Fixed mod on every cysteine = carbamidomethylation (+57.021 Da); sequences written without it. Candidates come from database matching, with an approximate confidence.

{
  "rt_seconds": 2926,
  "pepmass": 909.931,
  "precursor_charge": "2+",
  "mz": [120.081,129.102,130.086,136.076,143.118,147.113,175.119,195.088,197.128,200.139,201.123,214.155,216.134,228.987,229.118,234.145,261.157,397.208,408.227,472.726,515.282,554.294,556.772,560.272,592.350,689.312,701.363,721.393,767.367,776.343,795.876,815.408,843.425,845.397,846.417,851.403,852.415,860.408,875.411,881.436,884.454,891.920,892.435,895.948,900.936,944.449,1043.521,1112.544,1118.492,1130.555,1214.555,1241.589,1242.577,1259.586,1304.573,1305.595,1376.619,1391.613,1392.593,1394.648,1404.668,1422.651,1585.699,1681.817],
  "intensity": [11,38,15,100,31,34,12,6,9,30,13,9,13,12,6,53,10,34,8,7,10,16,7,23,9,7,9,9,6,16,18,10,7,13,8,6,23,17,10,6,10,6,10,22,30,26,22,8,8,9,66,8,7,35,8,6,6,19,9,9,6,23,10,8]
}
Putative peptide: ELGKSWNEVSEYYSK
Conf.: 0.99
Mods: none
Monoisotopic mass: 1817.8472 Da
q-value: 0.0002
Observed mass: 1817.847 Da
Order taken from the database: L2-K4
Peaks accounted for: 147.113 y1 | 234.145 y2 | 397.208 y3 | 560.272 y4 | 689.312 y5 | 776.343 y6 | 875.411 y7 | 1118.492 y9 | 1304.573 y10 | 1391.613 y11 | 845.397 y14++ | 515.282 b5 | 701.363 b6 | 815.408 b7 | 944.449 b8 | 472.726 b8++ | 1043.521 b9 | 1130.555 b10 | 1259.586 b11 | 1422.651 b12 | 1585.699 b13 | 129.102 y1-H2O | 130.086 y1-NH3 | 216.134 y2-H2O | 1112.544 b10-H2O | 556.772 b10-H2O++ | 1241.589 b11-H2O | 1242.577 b11-NH3 | 1394.648 a12 | 900.936 precursor-H2O++ | 201.123 internal EV-CO | 229.118 internal EV | 136.076 Y immonium

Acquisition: Conditions of this sample: organism: Metallosphaera javensis and Candidatus Micrarchaeota ARM-1; material: whole cells; treatment: co-culture with symbiont ARM-1. The protein sample was treated with trypsin for digestion. Acquisition details: instrument Orbitrap Exploris 480, fragmentation HCD.